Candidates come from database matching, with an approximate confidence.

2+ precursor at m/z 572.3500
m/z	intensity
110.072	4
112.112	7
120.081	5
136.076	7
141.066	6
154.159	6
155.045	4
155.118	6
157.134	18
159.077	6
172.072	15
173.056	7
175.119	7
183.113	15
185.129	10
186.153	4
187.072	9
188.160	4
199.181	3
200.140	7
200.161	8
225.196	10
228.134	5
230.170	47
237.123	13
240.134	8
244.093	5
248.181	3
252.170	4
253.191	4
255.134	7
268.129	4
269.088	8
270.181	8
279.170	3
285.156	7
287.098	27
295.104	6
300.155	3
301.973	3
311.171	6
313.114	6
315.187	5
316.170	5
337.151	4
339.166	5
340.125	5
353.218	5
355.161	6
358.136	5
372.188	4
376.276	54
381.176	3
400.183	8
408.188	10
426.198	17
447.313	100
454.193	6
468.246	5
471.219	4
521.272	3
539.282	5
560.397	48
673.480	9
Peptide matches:
* IADGNLIAK(+229.16) [99%]
Mods: a TMT 6/10/11-plex tag on K9
Molecular formula: C48[13C]4H91N12[15N]O15
Monoisotopic mass: 1142.6862 Da
Precursor error: -0.7 ppm
Matched intensity: 54%
From protein: Protein BUD31 homolog (l(1)10Bb, O97454)
Position in protein: 83-91
Organism: Drosophila melanogaster
Observed mass: 1142.685 Da
Order not shown by the fragments: I1-A2, G4-N5
Fragment assignments:
a2	157.134
b2	185.129
tag ion	230.170
internal-ADG	244.093
internal-GNL	285.156
internal-DGN	287.098
b3	300.155
b4-H2O	339.166
internal-ADGN	358.136
y1	376.276
internal-DGNL	400.183
y2	447.313
b5-NH3	454.193
b5	471.219
y3	560.397
y4	673.480

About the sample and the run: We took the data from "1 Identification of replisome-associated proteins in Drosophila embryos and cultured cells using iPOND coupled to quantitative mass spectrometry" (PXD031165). Biological source: Drosophila melanogaster. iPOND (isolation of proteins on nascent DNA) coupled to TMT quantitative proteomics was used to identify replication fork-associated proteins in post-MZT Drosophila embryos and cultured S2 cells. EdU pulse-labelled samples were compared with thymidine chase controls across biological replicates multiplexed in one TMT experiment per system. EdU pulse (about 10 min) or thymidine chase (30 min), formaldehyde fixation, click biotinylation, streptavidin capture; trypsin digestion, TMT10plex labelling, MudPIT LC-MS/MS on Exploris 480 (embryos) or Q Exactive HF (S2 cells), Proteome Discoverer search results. The sample was digested using trypsin. The spectra were recorded with HCD fragmentation.